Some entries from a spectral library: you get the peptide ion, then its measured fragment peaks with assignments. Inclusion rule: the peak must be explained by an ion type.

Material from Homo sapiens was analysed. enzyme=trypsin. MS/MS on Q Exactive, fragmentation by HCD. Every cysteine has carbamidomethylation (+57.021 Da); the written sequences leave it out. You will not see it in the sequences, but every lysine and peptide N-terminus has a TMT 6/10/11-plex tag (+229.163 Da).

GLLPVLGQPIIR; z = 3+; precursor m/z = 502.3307
(158.092; 3)(y1-NH3+)  (169.133; 5)(internal PV-CO)  (171.113; 3)(internal LG)  (175.119; 15)(y1+)  (183.149; 11)(internal LP-CO)
(186.087; 5)(internal GQ)  (197.129; 2)(internal PV)  (199.181; 1)(internal LL-CO)  (211.144; 9)(internal LP)  (227.175; 1)(internal LL)
(230.170; 6)(tag ion)  (249.674; 2)(y4++)  (259.196; 1)(a1+)  (271.176; 9)(y2-NH3+)  (283.140; 3)(internal GQP)
(287.192; 11)(b1+)  (288.204; 4)(y2+)  (299.172; 2)(internal LGQ)  (324.228; 3)(internal LLP)  (372.281; 15)(a2+)
(396.223; 2)(internal LGQP)  (400.276; 44)(b2+)  (481.314; 10)(y4-NH3+)  (485.365; 13)(a3+)  (498.340; 32)(y4+)
(513.360; 100)(b3+)  (609.370; 2)(y5-NH3+)  (610.413; 9)(b4+)  (626.398; 4)(y5+)  (666.393; 3)(y6-NH3+)
(681.487; 13)(a5+)  (683.420; 29)(y6+)  (709.481; 26)(b5+)  (779.479; 2)(y7-NH3+)  (796.505; 21)(y7+)
(895.573; 3)(y8+)  (992.628; 1)(y9+)
Reliability: 0.99

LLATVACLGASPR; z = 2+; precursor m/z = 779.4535
(133.043; 7)(Imm-C(cam))  (158.092; 6)(y1-NH3+)  (175.119; 14)(y1+)  (230.170; 100)(tag ion)  (255.145; 10)(y2-NH3+)
(272.172; 7)(y2+)  (315.260; 21)(a1+)  (331.144; 2)(internal VAC)  (342.176; 3)(y3-NH3+)  (343.254; 38)(b1+)
(428.344; 4)(a2+)  (456.339; 20)(b2+)  (487.263; 2)(y5+)  (527.377; 10)(b3+)  (600.352; 6)(y6+)
(628.422; 14)(b4+)  (727.493; 7)(b5+)  (760.375; 5)(y7+)  (770.448; 2)(prec-H2O++)  (770.950; 2)(prec-H2O++ iso1)
(798.530; 10)(b6+)  (831.412; 3)(y8+)  (930.477; 2)(y9+)  (958.558; 5)(b7+)  (1031.520; 12)(y10+)
(1102.569; 15)(y11+)  (1128.666; 5)(b9+)  (1215.655; 17)(y12+)
Reliability: 0.99

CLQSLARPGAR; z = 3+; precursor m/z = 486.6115
(155.081; 5)(internal PG)  (158.092; 16)(y1-NH3+)  (175.119; 65)(y1+)  (226.119; 6)(internal PGA)  (230.170; 87)(tag ion)
(242.150; 4)(internal LQ)  (270.157; 4)(y5-NH3++)  (286.150; 4)(y3-NH3+)  (303.177; 13)(y3+)  (362.206; 19)(a1+)
(382.219; 12)(y4-H2O+)  (383.203; 32)(y4-NH3+)  (390.201; 73)(b1+)  (400.230; 100)(y4+)  (428.262; 4)(internal SLAR)
(475.291; 6)(a2+)  (478.274; 12)(y9++)  (480.608; 15)(prec-H2O+++)  (503.285; 52)(b2+)  (529.801; 5)(b7++)
(534.816; 20)(y10++)  (539.306; 23)(y5-NH3+)  (610.341; 79)(y6-NH3+)  (631.343; 38)(b3+)  (690.379; 5)(a4+)
(700.367; 20)(b4-H2O+)  (718.375; 33)(b4+)  (723.428; 12)(y7-NH3+)  (810.457; 45)(y8-NH3+)  (827.478; 4)(y8+)
(831.457; 12)(b5+)  (902.498; 6)(b6+)  (938.516; 11)(y9-NH3+)  (1051.599; 6)(y10-NH3+)
Reliability: 0.99